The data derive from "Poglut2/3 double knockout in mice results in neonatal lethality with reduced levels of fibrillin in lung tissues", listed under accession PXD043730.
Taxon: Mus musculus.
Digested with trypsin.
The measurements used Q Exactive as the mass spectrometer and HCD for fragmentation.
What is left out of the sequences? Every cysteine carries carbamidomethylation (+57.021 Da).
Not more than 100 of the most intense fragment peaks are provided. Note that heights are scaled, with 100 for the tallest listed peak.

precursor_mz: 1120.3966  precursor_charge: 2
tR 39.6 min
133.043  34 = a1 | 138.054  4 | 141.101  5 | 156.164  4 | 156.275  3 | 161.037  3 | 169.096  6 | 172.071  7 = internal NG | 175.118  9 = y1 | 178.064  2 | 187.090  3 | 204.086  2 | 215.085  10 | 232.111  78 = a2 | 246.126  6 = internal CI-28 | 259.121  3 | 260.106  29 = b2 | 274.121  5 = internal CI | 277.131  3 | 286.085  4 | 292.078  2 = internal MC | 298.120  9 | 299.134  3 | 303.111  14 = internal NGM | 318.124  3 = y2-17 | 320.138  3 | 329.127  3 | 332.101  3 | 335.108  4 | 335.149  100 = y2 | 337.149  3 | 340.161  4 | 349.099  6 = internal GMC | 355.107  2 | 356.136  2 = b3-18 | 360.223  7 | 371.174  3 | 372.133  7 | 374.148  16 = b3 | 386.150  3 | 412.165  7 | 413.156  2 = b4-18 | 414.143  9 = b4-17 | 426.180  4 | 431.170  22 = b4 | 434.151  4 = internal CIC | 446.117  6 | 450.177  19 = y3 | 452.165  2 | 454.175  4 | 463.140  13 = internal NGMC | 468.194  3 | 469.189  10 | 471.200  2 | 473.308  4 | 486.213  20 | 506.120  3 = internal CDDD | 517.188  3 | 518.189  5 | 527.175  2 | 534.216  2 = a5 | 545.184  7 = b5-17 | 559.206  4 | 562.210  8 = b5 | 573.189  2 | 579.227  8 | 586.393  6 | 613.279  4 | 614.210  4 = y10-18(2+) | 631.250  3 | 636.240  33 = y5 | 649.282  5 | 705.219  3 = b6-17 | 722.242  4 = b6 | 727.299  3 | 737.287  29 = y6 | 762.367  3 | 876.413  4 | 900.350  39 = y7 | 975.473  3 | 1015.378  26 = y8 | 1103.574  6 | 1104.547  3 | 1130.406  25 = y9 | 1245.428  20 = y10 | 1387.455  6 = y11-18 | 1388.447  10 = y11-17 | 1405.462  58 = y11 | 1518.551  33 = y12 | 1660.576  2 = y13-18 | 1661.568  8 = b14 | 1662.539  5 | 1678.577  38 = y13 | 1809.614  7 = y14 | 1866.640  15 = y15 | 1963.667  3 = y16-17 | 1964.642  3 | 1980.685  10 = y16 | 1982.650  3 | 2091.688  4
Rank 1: CVNGMCICDDDYTGEDCR
How sure: high
Chemical formula: C84H130N26O36S5 | Calculated mass: 2238.7745 Da | Precursor error: +1.9 ppm | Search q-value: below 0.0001 | Source protein: Tenascin (Tnc, Q80YX1) | Location: 480-497 | Measured neutral mass: 2238.779 Da